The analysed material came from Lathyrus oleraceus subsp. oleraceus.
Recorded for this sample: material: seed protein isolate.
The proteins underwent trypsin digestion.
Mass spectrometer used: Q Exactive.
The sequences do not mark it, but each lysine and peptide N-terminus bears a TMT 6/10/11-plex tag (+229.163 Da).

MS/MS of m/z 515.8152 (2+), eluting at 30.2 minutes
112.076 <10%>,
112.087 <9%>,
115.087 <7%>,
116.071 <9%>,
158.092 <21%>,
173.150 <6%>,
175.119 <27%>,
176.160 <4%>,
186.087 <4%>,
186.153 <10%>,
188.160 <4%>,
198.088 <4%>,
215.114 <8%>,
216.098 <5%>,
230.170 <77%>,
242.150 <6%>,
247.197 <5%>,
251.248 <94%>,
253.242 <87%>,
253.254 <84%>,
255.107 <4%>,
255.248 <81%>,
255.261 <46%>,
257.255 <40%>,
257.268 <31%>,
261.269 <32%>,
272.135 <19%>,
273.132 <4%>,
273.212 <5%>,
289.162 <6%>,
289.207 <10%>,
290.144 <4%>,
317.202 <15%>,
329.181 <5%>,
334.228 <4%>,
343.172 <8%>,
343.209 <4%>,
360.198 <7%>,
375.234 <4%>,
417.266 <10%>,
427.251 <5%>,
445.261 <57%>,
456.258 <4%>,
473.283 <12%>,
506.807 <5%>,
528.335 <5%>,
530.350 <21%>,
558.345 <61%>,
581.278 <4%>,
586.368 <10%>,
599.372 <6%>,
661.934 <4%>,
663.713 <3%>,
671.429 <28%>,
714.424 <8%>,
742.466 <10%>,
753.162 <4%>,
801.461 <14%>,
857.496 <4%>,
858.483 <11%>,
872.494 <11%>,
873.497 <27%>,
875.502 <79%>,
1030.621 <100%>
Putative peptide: SQILAGGR [very high, 99%]
Elemental formula: C41[13C]4H80N13[15N]O13; Monoisotopic mass: 1029.6134 Da; Precursor error: +2.4 ppm; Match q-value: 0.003; Taxon: Pisum sativum; Measured neutral mass: 1029.616 Da; Stretches of unproven order: none
Assignments: 112.087 [immonium R-17], 158.092 [y1-17], 175.119 [y1], 186.087 [AGG internal], 215.114 [y2-17], 230.170 [whole tag], 242.150 [LAG internal], 272.135 [y3-17], 289.162 [y3], 289.207 [a1], 317.202 [b1], 343.172 [y4-17], 360.198 [y4], 417.266 [a2], 427.251 [b2-18], 445.261 [b2], 456.258 [y5-17], 473.283 [y5], 506.807 [precursor-18(2+)], 530.350 [a3], 558.345 [b3], 586.368 [y6], 671.429 [b4], 714.424 [y7], 742.466 [b5], 1030.621 [precursor]